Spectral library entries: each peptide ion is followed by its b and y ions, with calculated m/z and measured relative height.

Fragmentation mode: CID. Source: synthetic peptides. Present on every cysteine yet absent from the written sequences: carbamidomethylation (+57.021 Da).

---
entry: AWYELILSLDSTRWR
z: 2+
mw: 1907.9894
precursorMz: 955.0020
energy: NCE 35
mz: [361.1983, 421.1870, 510.7647, 517.2994, 550.2296, 567.3067, 618.3470, 623.8488, 663.3137, 680.3908, 705.3791, 744.9121, 774.9065, 776.3978, 820.4060, 826.4437, 867.9461, 889.4818, 919.4834, 933.4901, 976.5139, 1020.5221, 1089.5979, 1133.6062, 1204.6249, 1246.6902, 1359.7743, 1392.7046, 1548.8057, 1734.8850]
intensity: [536, 357, 357, 357, 1428, 536, 1608, 1071, 2856, 3035, 10000, 714, 536, 3394, 3572, 3572, 1071, 2322, 2856, 5181, 536, 893, 536, 1786, 893, 357, 357, 357, 1250, 1428]
ion: ["y2", "b3", "y8^2", "y3", "b4", "y9^2", "y4", "y10^2", "b5", "y11^2", "y5", "y12^2", "b13^2", "b6", "y6", "y13^2", "b14^2", "b7", "y14^2", "y7", "b8", "y8", "b9", "y9", "b10", "y10", "y11", "b12", "b13", "b14"]

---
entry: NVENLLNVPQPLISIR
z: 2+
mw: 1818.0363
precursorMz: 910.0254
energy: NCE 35
mz: [375.2350, 488.3191, 570.2882, 683.3723, 698.4559, 797.4152, 826.5145, 896.4836, 923.5673, 1022.6357, 1121.5950, 1136.6786, 1249.7627, 1331.7318, 1362.8468, 1444.8158, 1476.8896, 1644.9319]
intensity: [900, 300, 400, 500, 1500, 400, 100, 3501, 10000, 1300, 600, 1600, 800, 200, 100, 900, 100, 200]
ion: ["y3", "y4", "b5", "b6", "y6", "b7", "y7", "b8", "y8", "y9", "b10", "y10", "y11", "b12", "y12", "b13", "y13", "b15"]

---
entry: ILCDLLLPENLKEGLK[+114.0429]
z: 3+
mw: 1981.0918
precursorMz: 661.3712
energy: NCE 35
mz: [227.1754, 261.1557, 387.2061, 458.2665, 502.2330, 522.7878, 571.3142, 615.3171, 627.8563, 684.3983, 688.3988, 711.9049, 728.4011, 740.9403, 776.4262, 798.4538, 801.4828, 841.4852, 861.4789, 878.4691, 915.5258, 935.0112, 1044.5684, 1141.6212, 1254.7052]
intensity: [500, 100, 300, 200, 300, 200, 2700, 1801, 1801, 600, 400, 100, 1000, 300, 200, 1400, 200, 800, 200, 10000, 200, 1300, 200, 1000, 100]
ion: ["b2", "y1", "b3", "y7^2", "b4", "y8^2", "y9^2", "b5", "y10^2", "y11^2", "y5", "b12^2", "b6", "y12^2", "b13^2", "y13^2", "y6", "b7", "b15^2", "y14^2", "y7", "y15^2", "y8", "y9", "y10"]

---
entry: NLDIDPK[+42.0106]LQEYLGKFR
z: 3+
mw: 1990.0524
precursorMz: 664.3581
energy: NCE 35
mz: [228.1343, 343.1612, 456.2453, 571.2722, 710.9010, 768.4145, 824.9565, 882.4700]
intensity: [500, 300, 200, 100, 1400, 1300, 2200, 10000]
ion: ["b2", "b3", "b4", "b5", "y11^2", "y12^2", "y13^2", "y14^2"]

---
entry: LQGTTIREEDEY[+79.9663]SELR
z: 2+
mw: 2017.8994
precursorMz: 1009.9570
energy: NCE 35
mz: [288.2030, 417.2456, 504.2776, 514.7722, 560.7134, 614.3508, 625.2346, 636.8069, 703.2852, 747.3073, 759.8272, 770.4519, 801.8378, 810.3511, 860.8749, 876.3499, 889.3856, 899.4945, 922.9011, 953.4149, 991.3768, 1028.5371, 1120.4194, 1143.5641, 1249.4620, 1272.6067, 1405.5631, 1515.6364, 1518.6472, 1602.6683, 1731.7109, 1844.7949]
intensity: [600, 200, 300, 100, 100, 200, 200, 100, 500, 1801, 1100, 1100, 500, 500, 400, 6699, 5000, 1200, 100, 2400, 3601, 1700, 200, 10000, 500, 1801, 500, 300, 200, 200, 1400, 700]
ion: ["y2", "y3", "y4", "b9^2", "y8^2", "b6", "y9^2", "b11^2", "y10^2", "y5", "y11^2", "b7", "b13^2", "y12^2", "y13^2", "y6", "y14^2", "b8", "b15^2", "y15^2", "y7", "b9", "y8", "b10", "y9", "b11", "y10", "b12", "y11", "b13", "b14", "b15"]

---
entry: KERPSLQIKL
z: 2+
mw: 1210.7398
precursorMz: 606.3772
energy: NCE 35
mz: [260.1969, 373.2809, 414.2459, 420.2403, 476.7823, 477.8084, 501.3395, 540.8298, 542.3297, 598.3307, 711.4148, 798.5084, 839.4734, 952.5574, 954.6095, 1083.6521]
intensity: [1100, 400, 700, 800, 3301, 300, 100, 10000, 800, 3601, 600, 500, 2700, 5298, 500, 200]
ion: ["y2", "y3", "b3", "b7^2", "b8^2", "y8^2", "y4", "b9^2", "y9^2", "b5", "b6", "y7", "b7", "b8", "y8", "y9"]

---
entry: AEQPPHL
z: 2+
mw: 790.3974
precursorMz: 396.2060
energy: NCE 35
mz: [201.0870, 269.1608, 296.1661, 329.1456, 330.6586, 360.6874, 366.2136, 463.2664, 591.3250]
intensity: [3601, 200, 2600, 5200, 700, 400, 400, 10000, 4800]
ion: ["b2", "y2", "y5^2", "b3", "b6^2", "y6^2", "y3", "y4", "y5"]

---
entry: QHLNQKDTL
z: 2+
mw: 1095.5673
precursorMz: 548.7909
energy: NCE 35
mz: [233.1496, 238.6394, 266.1248, 348.1765, 379.2088, 416.2322, 432.7198, 476.2715, 483.2436, 484.7616, 493.2518, 604.3301, 621.3104, 718.3730, 749.4053, 831.4570, 864.4323]
intensity: [7500, 833, 1666, 3333, 2500, 833, 2500, 7915, 10000, 4167, 1250, 7085, 1666, 7085, 2917, 6665, 5835]
ion: ["y2", "y4^2", "b2", "y3", "b3", "y7^2", "b7^2", "y4", "b8^2", "y8^2", "b4", "y5", "b5", "y6", "b6", "y7", "b7"]

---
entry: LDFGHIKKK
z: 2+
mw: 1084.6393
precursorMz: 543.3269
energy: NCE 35
mz: [229.1183, 275.2078, 327.2265, 342.1792, 355.7372, 403.3027, 429.2714, 470.2742, 486.7849, 516.3868, 570.2671, 653.4457, 683.3511, 710.4672, 811.4461, 857.5356, 939.5411]
intensity: [300, 400, 300, 200, 200, 500, 10000, 1100, 900, 700, 600, 300, 1200, 600, 800, 600, 1600]
ion: ["b2", "y2", "y5^2", "b6^2", "y6^2", "y3", "y7^2", "b8^2", "y8^2", "y4", "b5", "y5", "b6", "y6", "b7", "y7", "b8"]

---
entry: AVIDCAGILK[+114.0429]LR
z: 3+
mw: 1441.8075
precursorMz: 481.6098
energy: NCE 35
mz: [171.1128, 288.2030, 322.2161, 522.8028, 530.3409, 580.3162, 636.8583, 643.4250, 687.3130, 800.3971]
intensity: [500, 100, 100, 200, 200, 1000, 10000, 200, 100, 100]
ion: ["b2", "y2", "y4^2", "y8^2", "y3", "y9^2", "y10^2", "y4", "b7", "b8"]

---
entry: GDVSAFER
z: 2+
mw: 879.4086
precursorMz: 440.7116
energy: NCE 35
mz: [173.0557, 175.1190, 272.1241, 304.1616, 305.1532, 354.6874, 359.1561, 412.2009, 430.1932, 451.2299, 522.2671, 577.2617, 609.2991, 706.3043, 708.3675]
intensity: [400, 400, 2500, 800, 100, 5000, 1801, 1600, 2300, 5400, 4500, 500, 10000, 500, 1400]
ion: ["b2", "y1", "b3", "y2", "y5^2", "y6^2", "b4", "y7^2", "b5", "y3", "y4", "b6", "y5", "b7", "y6"]

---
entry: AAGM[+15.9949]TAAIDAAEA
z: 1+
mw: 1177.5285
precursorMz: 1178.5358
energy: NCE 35
mz: [519.2231, 590.2603, 660.3199, 703.3444, 731.3570, 818.3713, 832.4047, 889.4084, 960.4455, 979.4401, 1036.4615, 1089.4882, 1107.4987]
intensity: [300, 900, 300, 2300, 400, 2000, 300, 2800, 5200, 100, 1000, 10000, 200]
ion: ["b6", "b7", "y7", "b8", "y8", "b9", "y9", "b10", "b11", "y10", "y11", "b12", "y12"]

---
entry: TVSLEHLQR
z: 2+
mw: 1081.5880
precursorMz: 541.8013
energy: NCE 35
mz: [175.1190, 201.1234, 277.1639, 288.1554, 303.1775, 334.1741, 341.6852, 390.7162, 398.2272, 401.2395, 416.2616, 441.7432, 491.2774, 530.2820, 553.3205, 667.3409, 682.3631, 780.4250, 795.4471, 882.4792, 908.4836]
intensity: [200, 900, 200, 600, 800, 200, 200, 100, 500, 100, 1000, 10000, 1200, 500, 2200, 400, 1801, 600, 800, 4399, 500]
ion: ["y1", "b2", "y4^2", "b3", "y2", "b6^2", "y5^2", "b7^2", "y6^2", "b4", "y3", "y7^2", "y8^2", "b5", "y4", "b6", "y5", "b7", "y6", "y7", "b8"]